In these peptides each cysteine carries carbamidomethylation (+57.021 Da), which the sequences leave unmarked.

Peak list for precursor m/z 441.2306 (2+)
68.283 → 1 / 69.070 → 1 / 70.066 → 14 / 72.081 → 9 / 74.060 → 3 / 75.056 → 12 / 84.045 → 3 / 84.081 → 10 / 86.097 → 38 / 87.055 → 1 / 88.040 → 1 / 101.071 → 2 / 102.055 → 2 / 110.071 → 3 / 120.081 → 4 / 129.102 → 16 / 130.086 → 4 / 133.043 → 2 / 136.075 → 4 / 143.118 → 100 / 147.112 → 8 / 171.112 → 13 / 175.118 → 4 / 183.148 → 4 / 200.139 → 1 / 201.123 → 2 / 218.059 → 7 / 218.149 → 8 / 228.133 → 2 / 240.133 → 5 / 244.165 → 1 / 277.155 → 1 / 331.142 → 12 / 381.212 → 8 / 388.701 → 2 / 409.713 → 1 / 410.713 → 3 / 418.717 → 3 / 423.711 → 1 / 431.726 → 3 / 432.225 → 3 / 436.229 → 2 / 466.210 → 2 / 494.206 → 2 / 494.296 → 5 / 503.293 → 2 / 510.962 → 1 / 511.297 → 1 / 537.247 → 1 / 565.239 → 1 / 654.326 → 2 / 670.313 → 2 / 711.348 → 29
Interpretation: GIGCLYAK (very strong, 99%)
Mods: only the fixed ones
Calculated monoisotopic mass: 880.4477 Da
Explained intensity: 74%
Cleavages seen: 6 of 7
Fragment ions:
y1 147.112
y2 218.149
y3 381.212
y4 494.296
y5 654.326
y6 711.348
b2 171.112
b3 228.133
y1-H2O 129.102
y1-NH3 130.086
y2-NH3 201.123
a2 143.118
a3 200.139
precursor-H2O 2+ 432.225
int(GC) 218.059
int(LY) 277.155
int(IGC) 331.142
int(GCLY) 494.206
immonium K-NH3 84.081
immonium L/I 86.097
immonium C(cam) 133.043
immonium Y 136.075

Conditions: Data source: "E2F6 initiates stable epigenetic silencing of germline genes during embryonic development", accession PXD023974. The sample derives from Mus musculus. Conditions of this sample: strain: E14TG2a embryonic stem cells; material: nuclear extract; genotype: 3xHA-E2F6 expressing; treatment: anti-HA immunoprecipitation. Spectra were acquired on Q Exactive Plus.